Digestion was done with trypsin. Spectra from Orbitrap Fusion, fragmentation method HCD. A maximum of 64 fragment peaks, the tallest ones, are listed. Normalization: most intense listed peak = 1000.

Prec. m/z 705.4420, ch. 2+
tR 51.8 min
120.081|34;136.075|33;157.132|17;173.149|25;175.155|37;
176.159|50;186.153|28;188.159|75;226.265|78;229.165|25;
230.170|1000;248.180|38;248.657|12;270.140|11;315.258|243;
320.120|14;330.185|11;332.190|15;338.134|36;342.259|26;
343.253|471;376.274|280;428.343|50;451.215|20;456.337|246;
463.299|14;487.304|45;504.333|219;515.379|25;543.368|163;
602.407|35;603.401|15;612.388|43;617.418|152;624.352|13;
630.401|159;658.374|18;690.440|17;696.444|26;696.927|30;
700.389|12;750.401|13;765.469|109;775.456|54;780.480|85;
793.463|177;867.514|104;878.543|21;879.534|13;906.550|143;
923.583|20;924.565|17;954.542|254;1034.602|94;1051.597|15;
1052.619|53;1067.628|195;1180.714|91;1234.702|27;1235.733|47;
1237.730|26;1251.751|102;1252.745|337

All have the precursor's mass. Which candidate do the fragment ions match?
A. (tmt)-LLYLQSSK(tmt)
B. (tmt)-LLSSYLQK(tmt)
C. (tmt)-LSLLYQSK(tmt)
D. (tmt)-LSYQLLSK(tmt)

The answer is B. Ion types: b and y; matched: 7 for A, 14 for B, 7 for C and 5 for D.

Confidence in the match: firm
What each peak is: 136.075 imm(Y), 230.170 cleaved tag, 315.258 a1, 338.134 int. SSY, 343.253 b1, 376.274 y1, 428.343 a2, 451.215 int. LSSY, 456.337 b2, 487.304 y2-NH3, 504.333 y2, 515.379 a3, 543.368 b3, 602.407 a4, 612.388 b4-H2O, 617.418 y3, 630.401 b4, 696.927 p-NH3(2+), 765.469 a5, 775.456 b5-H2O, 780.480 y4, 793.463 b5, 867.514 y5, 906.550 b6, 954.542 y6, 1034.602 b7, 1067.628 y7